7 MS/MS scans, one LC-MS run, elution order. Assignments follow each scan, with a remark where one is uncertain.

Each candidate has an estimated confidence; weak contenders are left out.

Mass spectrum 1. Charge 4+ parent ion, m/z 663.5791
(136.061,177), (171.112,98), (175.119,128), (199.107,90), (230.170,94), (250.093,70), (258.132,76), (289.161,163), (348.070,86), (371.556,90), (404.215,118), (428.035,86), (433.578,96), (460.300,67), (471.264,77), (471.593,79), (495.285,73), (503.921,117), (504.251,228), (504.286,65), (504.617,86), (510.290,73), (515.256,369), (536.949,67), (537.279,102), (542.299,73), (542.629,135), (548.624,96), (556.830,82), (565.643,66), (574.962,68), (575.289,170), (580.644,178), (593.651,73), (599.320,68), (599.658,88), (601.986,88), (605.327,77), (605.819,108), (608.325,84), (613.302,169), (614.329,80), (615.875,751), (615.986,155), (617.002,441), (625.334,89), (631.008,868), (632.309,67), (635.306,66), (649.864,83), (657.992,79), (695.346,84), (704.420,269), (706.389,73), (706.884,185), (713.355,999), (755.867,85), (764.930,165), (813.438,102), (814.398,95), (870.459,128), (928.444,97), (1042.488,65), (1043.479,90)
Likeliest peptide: (tmt)-RGS(ph)K(tmt)QDAN(deam)NVNNTPTPENR
Reliability: 0.75
Not ruled out: (tmt)-RGS(ph)K(tmt)QDANN(deam)VNNTPTPENR 0.15
Protein: Mannosyltransferase (alg9, A0A8M3AZY9)
Organism: Danio rerio
Explained peaks for the leading candidate: y1+ = 175.119, cleaved tag = 230.170, y4++ = 258.132, y2+ = 289.161, b6+++ = 404.215, b9+++ = 504.251, y4+ = 515.256, b6-H3PO4++ = 556.830, b11+++ = 575.289, b6++ = 605.819, b12+++ = 613.302, b8-H3PO4++ = 649.864, y6-H2O+ = 695.346, b9-H3PO4++ = 706.884, y6+ = 713.355, b9++ = 755.867, b11-H3PO4++ = 813.438, y7+ = 814.398, b12-H3PO4++ = 870.459, y8+ = 928.444, y9+ = 1042.488

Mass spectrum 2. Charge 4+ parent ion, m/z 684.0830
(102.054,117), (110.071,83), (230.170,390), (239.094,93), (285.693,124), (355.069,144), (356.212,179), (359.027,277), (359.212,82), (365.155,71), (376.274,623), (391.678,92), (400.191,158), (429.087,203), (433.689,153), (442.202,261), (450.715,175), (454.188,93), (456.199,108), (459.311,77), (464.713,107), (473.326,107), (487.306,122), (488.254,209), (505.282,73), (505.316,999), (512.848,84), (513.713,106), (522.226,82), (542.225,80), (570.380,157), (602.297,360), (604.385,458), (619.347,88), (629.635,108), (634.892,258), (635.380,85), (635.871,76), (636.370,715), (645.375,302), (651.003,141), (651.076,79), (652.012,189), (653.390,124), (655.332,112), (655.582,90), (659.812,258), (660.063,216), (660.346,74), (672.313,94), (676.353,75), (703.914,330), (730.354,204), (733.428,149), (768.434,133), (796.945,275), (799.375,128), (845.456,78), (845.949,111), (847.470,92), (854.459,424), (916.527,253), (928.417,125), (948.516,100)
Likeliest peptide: (tmt)-EENQS(ph)EN(deam)GETK(tmt)TNEVEK(tmt)
Reliability: 0.85
Calculated mass: 2732.2998 Da
Protein: High mobility group nucleosomal binding domain 7 isoform X1 (hmgn7, E9QI01)
Organism: Danio rerio
Residues the ladder does not order: S5-E6
Explained peaks: imm. E = 102.054, cleaved tag = 230.170, b1+ = 359.212, y1+ = 376.274, internal-TK(tmt) = 459.311, y2-H2O+ = 487.306, b2+ = 488.254, y2+ = 505.316, b3+ = 602.297, y3+ = 604.385, internal-GETK(tmt) = 645.375, y7++ = 653.390, y8++ = 703.914, b4+ = 730.354, y4+ = 733.428, y9++ = 768.434, y10++ = 796.945, b5-H3PO4+ = 799.375, y11-H2O++ = 845.456, y11-NH3++ = 845.949, y5+ = 847.470, y11++ = 854.459, b6-H3PO4+ = 928.417, y6+ = 948.516

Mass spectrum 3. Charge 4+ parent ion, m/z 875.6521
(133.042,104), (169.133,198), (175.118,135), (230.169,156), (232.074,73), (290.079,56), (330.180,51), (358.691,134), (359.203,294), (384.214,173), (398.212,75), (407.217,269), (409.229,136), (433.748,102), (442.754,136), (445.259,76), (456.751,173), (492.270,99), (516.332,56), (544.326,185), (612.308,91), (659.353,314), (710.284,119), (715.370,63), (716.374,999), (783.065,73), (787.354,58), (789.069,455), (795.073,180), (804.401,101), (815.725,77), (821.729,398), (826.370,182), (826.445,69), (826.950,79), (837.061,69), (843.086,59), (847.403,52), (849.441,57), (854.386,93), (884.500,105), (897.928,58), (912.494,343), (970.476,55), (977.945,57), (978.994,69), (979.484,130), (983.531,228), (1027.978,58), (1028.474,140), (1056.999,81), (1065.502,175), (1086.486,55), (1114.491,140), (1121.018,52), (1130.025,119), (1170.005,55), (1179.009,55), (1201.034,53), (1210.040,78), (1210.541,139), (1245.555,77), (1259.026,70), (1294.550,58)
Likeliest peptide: (tmt)-GTGVN(deam)GPVAC(cam)EGDTC(cam)TTAETSHK(tmt)PS(ph)SPSR
Reliability: 0.90
Calculated mass: 3498.5798 Da
Protein: PHD finger protein 12 (phf12b, A0A2R8RZL6)
Organism: Danio rerio
Residues the ladder does not order: G1-G3, P7-V8, G12-D13, T17-K23, P24-S26, P27-S28
Explained peaks: imm. C(cam) = 133.042, y1+ = 175.118, cleaved tag = 230.169, internal-AC(cam) = 232.074, internal-C(cam)E = 290.079, y3+ = 359.203, b3+ = 445.259, a4+ = 516.332, b4+ = 544.326, y6-H3PO4+ = 612.308, b5+ = 659.353, y6+ = 710.284, b6+ = 716.374, y13++ = 847.403, a8+ = 884.500, y14++ = 897.928, b8+ = 912.494, y15++ = 977.945, y16-H3PO4++ = 979.484, b9+ = 983.531, y16++ = 1028.474, y18-H3PO4++ = 1065.502, y18++ = 1114.491, y19-H3PO4++ = 1130.025, y19-H2O++ = 1170.005, y19++ = 1179.009, y20-H3PO4++ = 1210.040, y20-H3PO4++ M+1 = 1210.541, y21-H3PO4++ = 1245.555, y20++ = 1259.026, y21++ = 1294.550

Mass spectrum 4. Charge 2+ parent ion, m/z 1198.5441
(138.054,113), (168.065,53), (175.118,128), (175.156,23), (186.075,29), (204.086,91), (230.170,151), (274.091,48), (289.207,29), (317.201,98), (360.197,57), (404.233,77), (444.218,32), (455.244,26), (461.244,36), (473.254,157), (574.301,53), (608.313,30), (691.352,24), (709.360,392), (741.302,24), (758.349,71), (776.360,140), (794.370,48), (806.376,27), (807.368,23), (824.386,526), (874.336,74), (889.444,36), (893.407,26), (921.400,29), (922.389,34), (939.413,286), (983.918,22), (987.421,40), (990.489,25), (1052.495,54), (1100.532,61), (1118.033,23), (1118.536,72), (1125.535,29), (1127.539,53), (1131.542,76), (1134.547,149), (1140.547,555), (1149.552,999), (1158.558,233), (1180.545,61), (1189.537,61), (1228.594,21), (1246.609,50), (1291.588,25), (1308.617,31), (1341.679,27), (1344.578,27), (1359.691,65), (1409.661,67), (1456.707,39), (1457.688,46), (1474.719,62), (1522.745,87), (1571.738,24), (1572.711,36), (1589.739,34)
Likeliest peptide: (tmt)-SSSTS(ph)DITQQIN(deam)DTFTGQR
Reliability: 0.90
Calculated mass: 2395.0743 Da
Protein: Ral GTPase-activating protein catalytic subunit alpha 2 (ralgapa2, A0A2R8QI48)
Organism: Danio rerio
Residues the ladder does not order: S3-D6, G17-Q18
Explained peaks: y1+ = 175.118, cleaved tag = 230.170, a1+ = 289.207, b1+ = 317.201, y3+ = 360.197, b2+ = 404.233, y4-NH3+ = 444.218, y4+ = 461.244, b3-H2O+ = 473.254, b4-H2O+ = 574.301, y5+ = 608.313, y6-H2O+ = 691.352, y6+ = 709.360, b5-H2O+ = 741.302, b6-H3PO4+ = 776.360, y7-H2O+ = 806.376, y7-NH3+ = 807.368, y7+ = 824.386, b6+ = 874.336, b7-H3PO4+ = 889.444, y8-H2O+ = 921.400, y8-NH3+ = 922.389, y8+ = 939.413, b7+ = 987.421, b8-H3PO4+ = 990.489, y9+ = 1052.495, precursor-H3PO4++ = 1149.552, y10+ = 1180.545, precursor-H2O++ = 1189.537, b10-H3PO4+ = 1246.609, y11-NH3+ = 1291.588, y11+ = 1308.617, b10+ = 1344.578, b11-H3PO4+ = 1359.691, y12+ = 1409.661, b12-H3PO4+ = 1474.719, y13+ = 1522.745, b13-H3PO4+ = 1589.739

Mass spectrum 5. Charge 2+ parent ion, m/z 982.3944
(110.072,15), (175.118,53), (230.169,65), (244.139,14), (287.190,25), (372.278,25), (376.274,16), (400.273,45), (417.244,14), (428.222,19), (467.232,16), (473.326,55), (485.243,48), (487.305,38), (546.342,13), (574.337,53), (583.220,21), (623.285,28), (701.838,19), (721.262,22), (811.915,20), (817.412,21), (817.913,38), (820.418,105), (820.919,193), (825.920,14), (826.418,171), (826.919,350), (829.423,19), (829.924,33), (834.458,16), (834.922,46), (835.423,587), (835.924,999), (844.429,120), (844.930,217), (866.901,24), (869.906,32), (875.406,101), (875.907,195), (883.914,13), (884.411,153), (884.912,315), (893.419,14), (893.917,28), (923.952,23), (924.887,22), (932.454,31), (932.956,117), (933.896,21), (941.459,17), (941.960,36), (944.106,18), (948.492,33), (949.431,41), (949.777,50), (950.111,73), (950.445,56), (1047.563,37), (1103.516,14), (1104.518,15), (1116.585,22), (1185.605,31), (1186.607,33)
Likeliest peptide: (tmt)-GISSPYNVS(ph)S(ph)GPSS(ph)R
Reliability: 0.80
Not ruled out: (tmt)-GISSPYNVS(ph)S(ph)GPS(ph)SR 0.10
The doubt is over which residue is modified.
Protein: Desmoplakin-A (dspa, A0A8M2BID5)
Organism: Danio rerio
Explained peaks for the leading candidate: y1+ = 175.118, cleaved tag = 230.169, y2-H3PO4+ = 244.139, b1+ = 287.190, a2+ = 372.278, b2+ = 400.273, y4-H3PO4+ = 428.222, y5-H3PO4+ = 485.243, b3+ = 487.305, a4+ = 546.342, b4+ = 574.337, y5+ = 583.220, b6+ = 834.458, b7+ = 948.492, b8+ = 1047.563, b9-H3PO4+ = 1116.585

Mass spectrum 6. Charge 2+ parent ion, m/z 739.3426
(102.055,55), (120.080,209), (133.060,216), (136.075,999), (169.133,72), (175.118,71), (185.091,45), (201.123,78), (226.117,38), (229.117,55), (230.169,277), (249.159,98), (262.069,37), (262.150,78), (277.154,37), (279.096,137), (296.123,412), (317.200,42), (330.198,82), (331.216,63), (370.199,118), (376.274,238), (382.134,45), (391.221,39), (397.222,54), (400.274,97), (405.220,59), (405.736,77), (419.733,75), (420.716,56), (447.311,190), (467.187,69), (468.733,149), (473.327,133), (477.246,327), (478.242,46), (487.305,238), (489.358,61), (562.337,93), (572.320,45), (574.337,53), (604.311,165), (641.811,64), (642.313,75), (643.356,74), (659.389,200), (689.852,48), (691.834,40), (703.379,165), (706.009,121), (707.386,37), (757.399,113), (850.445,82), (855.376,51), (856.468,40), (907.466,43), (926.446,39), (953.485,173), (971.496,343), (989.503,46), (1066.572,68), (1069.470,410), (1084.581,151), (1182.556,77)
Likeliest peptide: (tmt)-GLSSS(ph)NVDLYN
Reliability: 0.95
Calculated mass: 1476.6700 Da
Protein: Kinesin light chain (klc1b, Q7ZVT4)
Organism: Danio rerio
Residues the ladder does not order: G1-L2, S5-N6, V7-D8
Explained peaks: y1+ = 133.060, imm. Y = 136.075, internal-LS = 201.123, internal-DL = 229.117, cleaved tag = 230.169, internal-LY-CO = 249.159, internal-LY = 277.154, y2-NH3+ = 279.096, y2+ = 296.123, b2+ = 400.274, b3+ = 487.305, b4+ = 574.337, b5-H3PO4+ = 643.356, b6-H3PO4+ = 757.399, b6+ = 855.376, b7-H3PO4+ = 856.468, b8-H3PO4+ = 971.496, b8+ = 1069.470, b9-H3PO4+ = 1084.581, b9+ = 1182.556

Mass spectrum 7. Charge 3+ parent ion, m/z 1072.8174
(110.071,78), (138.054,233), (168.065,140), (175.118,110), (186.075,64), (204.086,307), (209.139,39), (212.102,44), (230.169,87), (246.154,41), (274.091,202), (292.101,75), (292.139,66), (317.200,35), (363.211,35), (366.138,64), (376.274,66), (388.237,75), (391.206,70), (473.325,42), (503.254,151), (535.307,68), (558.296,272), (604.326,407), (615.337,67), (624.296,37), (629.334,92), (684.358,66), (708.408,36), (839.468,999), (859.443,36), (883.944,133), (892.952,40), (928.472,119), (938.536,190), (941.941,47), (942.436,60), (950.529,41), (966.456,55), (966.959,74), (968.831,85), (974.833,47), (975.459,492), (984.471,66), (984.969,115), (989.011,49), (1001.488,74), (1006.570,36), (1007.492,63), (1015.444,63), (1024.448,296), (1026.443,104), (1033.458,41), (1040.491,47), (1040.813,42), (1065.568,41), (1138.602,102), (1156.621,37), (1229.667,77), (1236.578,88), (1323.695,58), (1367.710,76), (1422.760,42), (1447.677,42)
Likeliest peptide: (tmt)-SAFS(ph)PSAS(ph)PLPNSTSS(ph)PGHVPLAPNTAR
Reliability: 0.60
Not ruled out: (tmt)-SAFS(ph)PSAS(ph)PLPNSTS(ph)SPGHVPLAPNTAR 0.15; (tmt)-SAFS(ph)PSAS(ph)PLPNS(ph)TSSPGHVPLAPNTAR 0.10; (tmt)-SAFS(ph)PSAS(ph)PLPNST(ph)SSPGHVPLAPNTAR 0.10
The doubt is over which residue is modified.
Protein: Transcription factor ETV6 isoform X1 (etv6, A0AC58J558)
Organism: Danio rerio
Explained peaks for the leading candidate: imm. H = 110.071, y1+ = 175.118, internal-PN = 212.102, cleaved tag = 230.169, y2+ = 246.154, internal-PGH = 292.139, b1+ = 317.200, b2+ = 388.237, internal-PGHV = 391.206, b3+ = 535.307, y5+ = 558.296, b4-H3PO4+ = 604.326, y12++ = 615.337, y6+ = 629.334, y8+ = 839.468, b7-H3PO4+ = 859.443, y18-H3PO4++ = 892.952, y9+ = 938.536, y18++ = 941.941, y18++ M+1 = 942.436, b8-H3PO4+ = 1026.443, y12+ = 1229.667, b10-H3PO4+ = 1236.578, b12-H3PO4+ = 1447.677

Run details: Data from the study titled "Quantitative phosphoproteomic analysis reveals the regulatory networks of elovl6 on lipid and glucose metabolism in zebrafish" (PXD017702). Biological source: Danio rerio. The sample: material: liver; extract: IMAC phosphopeptide enrichment; tmt mix: wild type and elovl6 knockout livers. Digestion: trypsin. The mass spectrometer used was Q Exactive Plus, with HCD as the fragmentation method.